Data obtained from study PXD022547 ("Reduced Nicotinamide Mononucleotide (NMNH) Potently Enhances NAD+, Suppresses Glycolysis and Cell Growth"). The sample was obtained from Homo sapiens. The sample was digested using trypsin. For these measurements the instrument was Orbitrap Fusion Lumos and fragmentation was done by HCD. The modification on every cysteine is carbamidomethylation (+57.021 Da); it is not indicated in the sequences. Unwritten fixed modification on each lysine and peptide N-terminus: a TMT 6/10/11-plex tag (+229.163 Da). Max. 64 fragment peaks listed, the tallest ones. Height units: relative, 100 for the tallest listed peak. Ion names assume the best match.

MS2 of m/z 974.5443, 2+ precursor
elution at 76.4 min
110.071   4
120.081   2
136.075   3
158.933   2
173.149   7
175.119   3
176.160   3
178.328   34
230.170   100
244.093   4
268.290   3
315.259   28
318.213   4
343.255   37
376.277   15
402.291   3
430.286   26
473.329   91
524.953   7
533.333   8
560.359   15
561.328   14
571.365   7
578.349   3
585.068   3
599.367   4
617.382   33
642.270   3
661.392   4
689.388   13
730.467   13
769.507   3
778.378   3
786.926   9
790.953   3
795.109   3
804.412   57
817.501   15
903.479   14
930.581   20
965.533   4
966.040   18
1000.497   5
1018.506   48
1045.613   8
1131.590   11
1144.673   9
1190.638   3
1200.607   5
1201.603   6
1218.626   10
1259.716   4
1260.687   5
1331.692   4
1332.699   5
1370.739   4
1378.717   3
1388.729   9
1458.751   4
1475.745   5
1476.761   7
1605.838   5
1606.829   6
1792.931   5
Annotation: 376.277 [y(1) +K]; 473.329 [y(2) +P]; 560.359 [y(3) +S]; 617.382 [y(4) +G]; 730.467 [y(5) +L]; 817.501 [y(6) +S]; 930.581 [y(7) +L]; 1045.613 [y(8) +D]; 1144.673 [y(9) +V]; 1259.716 [y(10) +D]; 1605.838 [y(13) +SMQ]; 343.255 [b(1) +I]; 430.286 [b(2) +S]; 561.328 [b(3) +M]; 689.388 [b(4) +Q]; 804.412 [b(5) +D]; 903.479 [b(6) +V]; 1018.506 [b(7) +D]; 1131.590 [b(8) +L]; 1218.626 [b(9) +S]; 1331.692 [b(10) +L]; 1388.729 [b(11) +G]; 1475.745 [b(12) +S]; 599.367 [y(4)-H2O]; 1000.497 [b(7)-H2O]; 1200.607 [b(9)-H2O]; 1201.603 [b(9)-NH3]; 1458.751 [b(12)-NH3]; 315.259 [a(1)]; 402.291 [a(2)]; 533.333 [a(3)]; 661.392 [a(4)]; 965.533 [prec-H2O++]; 966.040 [prec-NH3++]; 244.093 [int QD]; 230.170 [intact tag]; 1332.699 [b(10) isotope]; 1606.829 [y(13) isotope]
Interpretation: ISMQDVDLSLGSPK
Confidence in the match: high
Elemental formula: C79[13C]8H148N18[15N]2O27S; Matched intensity: 83%; Bond coverage: 13 of 13; Precursor neutral mass: 1947.074 Da